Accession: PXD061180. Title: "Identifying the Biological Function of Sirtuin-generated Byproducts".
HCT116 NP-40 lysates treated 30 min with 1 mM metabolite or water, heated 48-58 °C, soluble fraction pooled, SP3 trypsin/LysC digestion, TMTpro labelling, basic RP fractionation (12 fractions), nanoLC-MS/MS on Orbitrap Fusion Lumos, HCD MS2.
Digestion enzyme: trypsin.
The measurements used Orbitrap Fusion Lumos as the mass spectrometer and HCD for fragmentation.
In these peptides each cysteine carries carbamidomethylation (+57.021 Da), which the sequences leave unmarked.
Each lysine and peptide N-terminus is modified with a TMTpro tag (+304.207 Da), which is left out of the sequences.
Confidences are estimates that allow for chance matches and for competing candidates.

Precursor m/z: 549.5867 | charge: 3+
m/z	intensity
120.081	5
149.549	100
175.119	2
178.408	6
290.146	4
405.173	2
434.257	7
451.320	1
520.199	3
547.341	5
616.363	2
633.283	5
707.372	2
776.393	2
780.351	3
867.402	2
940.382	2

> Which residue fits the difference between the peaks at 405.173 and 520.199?
Gap: 115.026 | Match: aspartate (D) | Residue mass: 115.027

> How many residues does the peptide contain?
10 residues.

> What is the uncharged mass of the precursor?
The expression (m/z − 1.00728) × 3 evaluates to 1645.738 Da.

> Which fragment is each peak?
m/z 120.081: imm F
m/z 175.119: y1
m/z 290.146: y2
m/z 405.173: y3
m/z 434.257: b1
m/z 520.199: y4
m/z 547.341: b2
m/z 633.283: y5
m/z 707.372: b3
m/z 780.351: y6
m/z 867.402: b4
m/z 940.382: y7

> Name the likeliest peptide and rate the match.
ELCCFLDDDR, 0.99

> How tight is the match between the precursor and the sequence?
The error is -1.1 ppm relative to the theoretical m/z of 549.5873.

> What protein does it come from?
Coiled-coil domain-containing protein 85C (CCDC85C, A6NKD9), residues 86 to 95.

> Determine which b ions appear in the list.
b1, b2, b3 and b4.